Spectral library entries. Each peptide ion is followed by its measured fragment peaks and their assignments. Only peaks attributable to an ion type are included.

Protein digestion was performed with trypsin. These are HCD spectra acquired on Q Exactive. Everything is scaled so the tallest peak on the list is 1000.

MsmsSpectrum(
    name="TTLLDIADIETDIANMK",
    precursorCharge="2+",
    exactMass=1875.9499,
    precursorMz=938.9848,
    mass_to_charge=np.array([1220.581, 298.176, 1448.696, 1149.547, 463.232, 342.202, 544.297, 921.431, 316.186, 185.092, 576.317, 1034.514, 792.392, 1333.666, 392.196, 526.287, 203.102, 1561.776, 691.341, 429.271, 229.117, 639.373, 443.249, 175.108, 201.123, 278.153, 199.180, 215.139, 227.175, 300.156, 415.182, 147.113]),
    abundance=np.array([1000, 990, 571, 550, 523, 491, 424, 419, 403, 388, 376, 358, 345, 333, 317, 297, 285, 209, 144, 143, 143, 118, 113, 113, 110, 105, 103, 102, 96, 96, 87, 81]),
    ion=["y11", "b3-H2O", "y13", "y10", "y4", "LLD internal", "b5", "y8", "b3", "b2-H2O", "y5", "y9", "y7", "y12", "y3", "b5-H2O", "b2", "y14", "y6", "b4", "LD internal", "b6-H2O", "TLLD internal", "a2", "LD-CO internal", "y2", "LL-CO internal", "TL internal", "LL internal", "DIA internal", "DIAD internal", "y1"]
)
Est. probability: 0.99

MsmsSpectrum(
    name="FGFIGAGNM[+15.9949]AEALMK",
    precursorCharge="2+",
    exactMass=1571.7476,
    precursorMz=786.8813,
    mass_to_charge=np.array([352.165, 1108.512, 1044.512, 205.097, 980.451, 278.153, 462.275, 916.449, 987.495, 1051.499, 147.112, 1222.605, 662.355, 1221.591, 591.315, 177.102, 809.389, 391.233, 923.425, 1157.599, 242.149, 324.169, 318.181, 963.433, 859.433]),
    abundance=np.array([1000, 951, 787, 450, 333, 254, 252, 240, 223, 179, 156, 140, 133, 128, 125, 98, 97, 65, 53, 51, 49, 49, 46, 40, 38]),
    ion=["b3", "y11", "y11-CH4SO", "b2", "y9", "y2", "y4", "y9-CH4SO", "y10-CH4SO", "y10", "y1", "y12+i", "y6", "y12", "y5", "a2", "y7", "y3", "y8", "y12-CH4SO", "IGA internal", "a3", "GFI internal", "y9-NH3", "y8-CH4SO"]
)
Est. probability: 0.99

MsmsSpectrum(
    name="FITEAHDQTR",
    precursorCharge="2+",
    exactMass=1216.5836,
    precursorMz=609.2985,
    mass_to_charge=np.array([957.434, 233.164, 727.345, 656.311, 479.220, 404.223, 856.395, 519.252, 261.159, 364.177, 535.761, 328.659, 940.399, 231.096, 344.195, 175.118, 470.216]),
    abundance=np.array([1000, 739, 431, 420, 289, 281, 279, 264, 162, 143, 80, 73, 68, 59, 56, 45, 38]),
    ion=["y8", "a2", "y6", "y5", "y8^2", "y3", "y7", "y4", "b2", "y6^2", "y9^2", "y5^2", "y8-NH3", "TE internal", "b3-H2O", "y1", "y8-H2O^2"]
)
Est. probability: 0.99